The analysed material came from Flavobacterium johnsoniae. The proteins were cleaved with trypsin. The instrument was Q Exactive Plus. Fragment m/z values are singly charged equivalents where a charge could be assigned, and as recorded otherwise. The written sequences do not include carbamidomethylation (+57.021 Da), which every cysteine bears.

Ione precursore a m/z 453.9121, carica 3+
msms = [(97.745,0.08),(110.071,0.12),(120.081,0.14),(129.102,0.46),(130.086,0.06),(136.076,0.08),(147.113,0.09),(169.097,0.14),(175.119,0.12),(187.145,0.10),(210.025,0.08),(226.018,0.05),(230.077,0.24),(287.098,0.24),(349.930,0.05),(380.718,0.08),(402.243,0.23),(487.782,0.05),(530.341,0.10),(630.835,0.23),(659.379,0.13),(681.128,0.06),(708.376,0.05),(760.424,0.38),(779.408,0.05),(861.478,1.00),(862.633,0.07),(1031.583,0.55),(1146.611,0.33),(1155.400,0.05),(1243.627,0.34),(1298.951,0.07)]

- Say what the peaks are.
  175.119: y1
402.243: y3
530.341: y4
659.379: y5
760.424: y6
380.718: y6++
861.478: y7
487.782: y8++
1031.583: y9
1146.611: y10
630.835: y11++
1243.627: y11-NH3
230.077: int ND
287.098: int NDG

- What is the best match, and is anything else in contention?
  VNDGLTTEKLNR (prob. 0.99)

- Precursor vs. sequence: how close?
  Theory gives m/z 453.9124; the error is then -0.7 ppm.

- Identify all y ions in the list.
  y1, y3, y4, y5, y6, y7, y8, y9, y10 and y11.

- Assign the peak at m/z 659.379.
  For m/z 659.379, the assignment is y5: the last 5 residues (EKLNR), charge 1+.